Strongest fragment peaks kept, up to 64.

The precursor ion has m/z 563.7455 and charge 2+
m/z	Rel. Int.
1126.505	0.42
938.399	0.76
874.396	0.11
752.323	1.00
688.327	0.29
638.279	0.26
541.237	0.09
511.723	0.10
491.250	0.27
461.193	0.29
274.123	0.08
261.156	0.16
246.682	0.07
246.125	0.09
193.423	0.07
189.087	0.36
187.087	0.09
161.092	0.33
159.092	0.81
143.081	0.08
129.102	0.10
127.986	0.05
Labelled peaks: y2 +NK = 261.156, y4 +TE = 491.250, y4++ = 246.125, y5 +M[+15.9949] = 638.279, y6 +N = 752.323, y7 +W = 938.399, b2 +TS = 189.087, y1-H2O = 129.102, y6-CH4SO = 688.327, y7-NH3++ = 461.193, a2 = 161.092, immonium W = 159.092
Suggested sequence: TSWNM[+15.9949]TENK [very strong]
Modifications: oxidation on M5
Elemental formula: C46H71N13O18S
Error: +0.3 ppm
Intensity explained: 80%
Bonds covered: 5 of 8
Organism: Trichoplusia ni

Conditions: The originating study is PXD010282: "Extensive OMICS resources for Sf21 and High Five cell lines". The study's record names Spodoptera frugiperda and Trichoplusia ni. Sample details: strain: High Five; material: cells; extract: tryptic peptides, high pH reversed-phase prefractionated; method: MaxQuant Andromeda peak list, HCD FTMS. Protein digestion was performed with trypsin. Multiply charged fragments may be listed at their singly charged m/z, since the data were charge-deconvoluted.